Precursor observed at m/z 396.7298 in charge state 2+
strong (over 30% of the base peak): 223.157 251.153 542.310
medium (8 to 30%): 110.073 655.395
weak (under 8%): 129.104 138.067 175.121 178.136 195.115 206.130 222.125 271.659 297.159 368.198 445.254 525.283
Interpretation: HLPAQAR
P(correct): 98%
Other candidates: none
Modified residues: none | Chemical formula: C34H57N13O9 | Monoisotopic mass: 791.4402 Da | Precursor mass error: +6.1 ppm | Explained intensity: 92% | Cleavages seen: 4 of 6 | Protein match: Mitotic checkpoint serine/threonine-protein kinase BUB1 (BUB1, O43683) | Position in protein: 151-157 | Species: Homo sapiens | Residues the ladder does not order: A4-A6
Labelled peaks: 110.073 -> imm(H) | 175.121 -> y1 | 223.157 -> a2 | 251.153 -> b2 | 271.659 -> y5^2+ | 297.159 -> int(PAQ) | 368.198 -> int(PAQA) | 445.254 -> y4 | 525.283 -> y5-NH3 | 542.310 -> y5 | 655.395 -> y6

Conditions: Taxon: Homo sapiens. Acquired with HCD fragmentation.